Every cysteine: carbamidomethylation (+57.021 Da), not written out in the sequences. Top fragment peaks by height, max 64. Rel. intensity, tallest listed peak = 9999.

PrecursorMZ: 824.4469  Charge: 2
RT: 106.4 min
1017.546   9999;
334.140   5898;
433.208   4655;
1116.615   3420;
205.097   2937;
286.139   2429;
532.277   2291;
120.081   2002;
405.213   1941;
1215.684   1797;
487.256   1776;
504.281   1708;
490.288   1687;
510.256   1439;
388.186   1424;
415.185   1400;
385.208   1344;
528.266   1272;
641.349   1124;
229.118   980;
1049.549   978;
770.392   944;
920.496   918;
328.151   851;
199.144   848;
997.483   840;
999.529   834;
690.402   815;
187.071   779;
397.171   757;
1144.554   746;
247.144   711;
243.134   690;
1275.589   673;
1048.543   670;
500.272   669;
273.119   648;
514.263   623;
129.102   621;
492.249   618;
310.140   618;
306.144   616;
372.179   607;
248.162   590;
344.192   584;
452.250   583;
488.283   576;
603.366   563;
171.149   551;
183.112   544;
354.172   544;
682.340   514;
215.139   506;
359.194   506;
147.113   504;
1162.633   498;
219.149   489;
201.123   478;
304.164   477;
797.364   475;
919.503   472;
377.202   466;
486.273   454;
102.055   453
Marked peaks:
147.113,y1 +K
248.162,y2 +T
377.202,y3 +E
490.288,y4 +I
603.366,y5 +I
690.402,y6 +S
920.496,y8 +TE
1017.546,y9 +P
1116.615,y10 +V
1215.684,y11 +V
205.097,b2 +FG
334.140,b3 +E
433.208,b4 +V
532.277,b5 +V
129.102,y1-H2O
359.194,y3-H2O
999.529,y9-H2O
500.272,y9-H2O^2
514.263,b5-H2O
306.144,a3
405.213,a4
504.281,a5
171.149,internal-VV-CO
183.112,internal-SI-H2O
187.071,internal-GE
199.144,internal-VV
201.123,internal-SI
215.139,internal-IE-CO
229.118,internal-EV
243.134,internal-IE
286.139,internal-GEV
310.140,internal-PTE-H2O
328.151,internal-PTE
385.208,internal-GEVV
415.185,internal-PTES
528.266,internal-PTESI
641.349,internal-PTESII
102.055,immonium E
120.081,immonium F
Potential peptides:
#1 FGEVVVPTESIIETK | 99%
Precursor mass error: +1.5 ppm; Cleavages seen: 12 of 14; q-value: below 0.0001; Protein's organism: Helicobacter cinaedi; Measured neutral mass: 1646.879 Da; Order not fixed by the main ion series: F1-G2, T8-E9
Further peaks fit a co-eluting peptide: GSAGVMFSIDTETGFK (2+, m/z 823.89): b4 273.119, y4 452.250, y6 682.340, y7 797.364, y9 997.483, y10 1144.554, y11 1275.589

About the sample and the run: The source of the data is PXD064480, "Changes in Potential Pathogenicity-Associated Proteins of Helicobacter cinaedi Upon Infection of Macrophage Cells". Sampled organism(s): Helicobacter cinaedi CCUG 18818 = ATCC BAA-847. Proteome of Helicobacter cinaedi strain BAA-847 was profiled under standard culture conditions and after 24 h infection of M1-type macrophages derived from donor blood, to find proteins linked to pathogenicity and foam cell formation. Bacterial cells lysed in SDS/urea, reduced with DTT, alkylated with iodoacetamide, trypsin digested, StageTip desalted; nanoLC on 50 cm C18 column, Q Exactive HF-X DDA top-15 HCD; Mascot and X! Tandem search. Recorded for this sample: strain: ATCC BAA-847. The protease used was trypsin.